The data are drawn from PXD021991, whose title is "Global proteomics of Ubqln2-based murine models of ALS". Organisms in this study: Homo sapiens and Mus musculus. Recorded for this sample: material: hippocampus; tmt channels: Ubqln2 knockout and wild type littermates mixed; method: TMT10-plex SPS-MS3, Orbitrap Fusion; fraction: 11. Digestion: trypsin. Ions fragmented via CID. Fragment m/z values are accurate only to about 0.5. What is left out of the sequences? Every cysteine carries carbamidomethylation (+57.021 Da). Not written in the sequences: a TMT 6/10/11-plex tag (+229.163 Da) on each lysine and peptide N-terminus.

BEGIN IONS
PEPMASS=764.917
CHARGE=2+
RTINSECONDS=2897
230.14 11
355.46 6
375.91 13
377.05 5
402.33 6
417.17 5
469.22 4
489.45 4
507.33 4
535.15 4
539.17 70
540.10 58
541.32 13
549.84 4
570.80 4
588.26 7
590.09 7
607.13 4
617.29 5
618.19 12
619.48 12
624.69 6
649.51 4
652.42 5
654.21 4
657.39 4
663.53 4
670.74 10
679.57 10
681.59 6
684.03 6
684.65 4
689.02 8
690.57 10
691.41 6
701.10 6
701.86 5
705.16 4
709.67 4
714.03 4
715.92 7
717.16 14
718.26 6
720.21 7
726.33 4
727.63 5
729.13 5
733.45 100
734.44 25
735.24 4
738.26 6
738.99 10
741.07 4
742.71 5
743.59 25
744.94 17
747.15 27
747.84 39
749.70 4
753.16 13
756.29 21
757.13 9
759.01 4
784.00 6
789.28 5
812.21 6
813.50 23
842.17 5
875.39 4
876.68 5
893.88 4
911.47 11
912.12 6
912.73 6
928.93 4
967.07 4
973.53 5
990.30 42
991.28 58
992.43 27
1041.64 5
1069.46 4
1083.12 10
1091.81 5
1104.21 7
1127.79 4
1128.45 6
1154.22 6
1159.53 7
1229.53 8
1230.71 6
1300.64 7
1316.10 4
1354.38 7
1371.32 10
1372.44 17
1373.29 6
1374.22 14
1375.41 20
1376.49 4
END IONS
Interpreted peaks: 539.17 (y2); 990.30 (b8); 717.16 (b5); 375.91 (y1); 618.19 (b4); 911.47 (y6); 590.09 (a4); 718.26 (b5 isotope); 812.21 (y5); 377.05 (y1 isotope); 875.39 (b7); 654.21 (y3)
Putative peptide: ATSEVASDYK
Confidence: 0.90
Alternative assignments: none in contention
Matched intensity: 17% | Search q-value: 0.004